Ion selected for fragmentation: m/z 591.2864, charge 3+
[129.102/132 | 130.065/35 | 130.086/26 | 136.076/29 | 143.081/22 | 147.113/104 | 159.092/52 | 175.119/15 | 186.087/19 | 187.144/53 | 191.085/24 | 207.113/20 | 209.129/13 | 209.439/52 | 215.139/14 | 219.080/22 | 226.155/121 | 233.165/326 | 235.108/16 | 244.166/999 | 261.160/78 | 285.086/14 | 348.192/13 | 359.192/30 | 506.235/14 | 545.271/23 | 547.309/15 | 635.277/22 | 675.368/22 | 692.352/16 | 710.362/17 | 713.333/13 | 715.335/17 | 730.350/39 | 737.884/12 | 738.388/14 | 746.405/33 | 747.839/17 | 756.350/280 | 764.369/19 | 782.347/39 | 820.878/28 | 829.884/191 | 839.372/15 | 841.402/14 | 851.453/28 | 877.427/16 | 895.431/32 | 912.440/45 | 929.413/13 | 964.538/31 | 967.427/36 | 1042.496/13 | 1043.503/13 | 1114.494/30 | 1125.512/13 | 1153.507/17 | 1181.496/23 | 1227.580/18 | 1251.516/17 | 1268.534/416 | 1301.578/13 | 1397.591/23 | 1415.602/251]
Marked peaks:
147.11 y1
244.17 y2
359.19 y3
545.27 y4
730.35 y6
877.43 y7
756.35 y12²⁺
829.88 y13²⁺
261.16 b2
348.19 b3
895.43 b7
1042.50 b8
1227.58 b10
129.10 y1-H2O
130.09 y1-NH3
226.16 y2-H2O
747.84 y12-NH3²⁺
820.88 y13-H2O²⁺
233.17 a2
186.09 internal GQ
207.11 internal FS-CO
235.11 internal FS
506.24 internal SFRD
159.09 W immonium
1043.50 b8+i
Peptide candidates:
#1 IFSFRDEFGQWDPK | 0.99
Elemental formula: C84H114N20O23; Theoretical neutral mass: 1770.8366 Da; Explained intensity: 63%; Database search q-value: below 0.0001; Organism: Cupriavidus necator; Precursor neutral mass: 1770.837 Da; Order not shown by the fragments: F4-E7, G9-Q10

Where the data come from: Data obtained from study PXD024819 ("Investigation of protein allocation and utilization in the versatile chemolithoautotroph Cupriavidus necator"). The sample was sourced from Cupriavidus necator H16. Conditions of this sample: strain: H16 (DSM 428); genome: GCA_000009285.2; material: whole cells; setting: chemostat steady state; medium: minimal medium, ammonium limitation (fructose carbon source); dilution rate: 0.25 per hour. Proteins were digested with trypsin. Setup: Q Exactive HF, HCD.